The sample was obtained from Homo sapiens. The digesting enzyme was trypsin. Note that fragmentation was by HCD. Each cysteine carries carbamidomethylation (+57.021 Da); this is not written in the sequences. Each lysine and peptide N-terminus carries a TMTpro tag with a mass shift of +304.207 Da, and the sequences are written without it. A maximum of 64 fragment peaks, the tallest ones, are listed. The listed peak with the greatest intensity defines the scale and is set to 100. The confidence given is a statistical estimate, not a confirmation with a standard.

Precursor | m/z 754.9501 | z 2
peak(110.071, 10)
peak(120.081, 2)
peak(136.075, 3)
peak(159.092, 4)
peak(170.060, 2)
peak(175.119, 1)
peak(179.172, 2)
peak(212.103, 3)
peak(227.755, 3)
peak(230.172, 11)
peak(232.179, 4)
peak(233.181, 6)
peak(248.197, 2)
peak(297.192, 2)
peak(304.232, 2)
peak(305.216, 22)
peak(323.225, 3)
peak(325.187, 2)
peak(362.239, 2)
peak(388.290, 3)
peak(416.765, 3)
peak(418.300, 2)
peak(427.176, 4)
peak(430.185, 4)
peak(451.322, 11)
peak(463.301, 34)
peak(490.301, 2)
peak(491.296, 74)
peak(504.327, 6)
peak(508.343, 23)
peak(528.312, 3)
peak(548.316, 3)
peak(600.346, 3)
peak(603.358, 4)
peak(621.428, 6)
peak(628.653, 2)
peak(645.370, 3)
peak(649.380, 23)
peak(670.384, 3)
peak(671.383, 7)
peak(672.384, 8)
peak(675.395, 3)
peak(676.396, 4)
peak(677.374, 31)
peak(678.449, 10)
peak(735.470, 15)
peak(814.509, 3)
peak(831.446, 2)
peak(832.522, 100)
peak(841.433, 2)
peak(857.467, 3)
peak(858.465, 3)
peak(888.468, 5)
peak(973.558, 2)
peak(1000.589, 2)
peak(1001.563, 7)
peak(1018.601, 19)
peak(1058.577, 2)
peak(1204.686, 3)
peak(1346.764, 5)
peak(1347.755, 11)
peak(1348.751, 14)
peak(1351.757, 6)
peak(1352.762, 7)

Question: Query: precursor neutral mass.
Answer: 1507.886 Da, where the mass equals 2 times (m/z − 1.00728).

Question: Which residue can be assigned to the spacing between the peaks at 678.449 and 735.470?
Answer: The residue matching the gap of 57.021 is glycine (G), residue mass 57.021.

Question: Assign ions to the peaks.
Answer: 159.092 -> imm(W) | 212.103 -> int PGG | 305.216 -> intact tag | 325.187 -> int PGGL | 416.765 -> y6(2+) | 451.322 -> y1 | 463.301 -> a1 | 491.296 -> b1 | 508.343 -> y2 | 621.428 -> y3 | 649.380 -> a2 | 677.374 -> b2 | 678.449 -> y4 | 735.470 -> y5 | 831.446 -> b4 | 832.522 -> y6 | 888.468 -> b5 | 973.558 -> a6 | 1001.563 -> b6 | 1018.601 -> y7 | 1058.577 -> b7

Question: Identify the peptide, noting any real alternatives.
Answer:
1. WWPGGLGK: 0.99

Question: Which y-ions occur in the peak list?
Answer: y1, y2, y3, y4, y5, y6 and y7.

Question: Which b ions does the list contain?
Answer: b1, b2, b4, b5, b6 and b7.

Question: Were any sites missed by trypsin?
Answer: None were missed.

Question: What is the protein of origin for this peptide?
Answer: Peroxisomal acyl-coenzyme A oxidase 1 (ACOX1, Q15067), residues 175 to 182.